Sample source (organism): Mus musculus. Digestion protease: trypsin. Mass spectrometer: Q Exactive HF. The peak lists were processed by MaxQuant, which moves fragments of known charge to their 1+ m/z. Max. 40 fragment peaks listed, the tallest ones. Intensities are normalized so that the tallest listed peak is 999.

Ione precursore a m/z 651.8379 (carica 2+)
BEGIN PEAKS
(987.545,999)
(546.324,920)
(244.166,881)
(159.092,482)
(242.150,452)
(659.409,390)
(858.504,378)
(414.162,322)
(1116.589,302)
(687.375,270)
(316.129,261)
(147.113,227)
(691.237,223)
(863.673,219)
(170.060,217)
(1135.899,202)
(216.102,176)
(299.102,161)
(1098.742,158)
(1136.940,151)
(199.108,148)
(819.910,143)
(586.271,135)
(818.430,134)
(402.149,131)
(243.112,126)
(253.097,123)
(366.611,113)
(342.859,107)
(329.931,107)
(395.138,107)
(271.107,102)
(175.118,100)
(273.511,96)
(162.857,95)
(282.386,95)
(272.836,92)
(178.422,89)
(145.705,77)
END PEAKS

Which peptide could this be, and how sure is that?
WEEAQLGAASLK
Match probability: 99%

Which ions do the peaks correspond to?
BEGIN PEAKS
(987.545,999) [y_10]
(546.324,920) [y_6]
(244.166,881) [n/a]
(159.092,482) [immonium W]
(242.150,452) [internal QL]
(659.409,390) [y_7]
(858.504,378) [y_9]
(414.162,322) [n/a]
(1116.589,302) [y_11]
(687.375,270) [n/a]
(316.129,261) [b_2]
(147.113,227) [y_1]
(691.237,223) [n/a]
(863.673,219) [n/a]
(170.060,217) [n/a]
(1135.899,202) [n/a]
(216.102,176) [n/a]
(299.102,161) [n/a]
(1098.742,158) [n/a]
(1136.940,151) [n/a]
(199.108,148) [n/a]
(819.910,143) [n/a]
(586.271,135) [n/a]
(818.430,134) [n/a]
(402.149,131) [n/a]
(243.112,126) [n/a]
(253.097,123) [n/a]
(366.611,113) [n/a]
(342.859,107) [n/a]
(329.931,107) [n/a]
(395.138,107) [n/a]
(271.107,102) [n/a]
(175.118,100) [n/a]
(273.511,96) [n/a]
(162.857,95) [n/a]
(282.386,95) [n/a]
(272.836,92) [n/a]
(178.422,89) [n/a]
(145.705,77) [n/a]
END PEAKS

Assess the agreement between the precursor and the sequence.
Computed m/z 651.8381, giving -0.2 ppm error.

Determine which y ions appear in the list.
y1, y6, y7, y9, y10 and y11.

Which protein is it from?
Pre-mRNA-splicing factor ATP-dependent RNA helicase DHX16 (Dhx16, Q921Y1), residues 332 to 343 (shared; other genes: 1).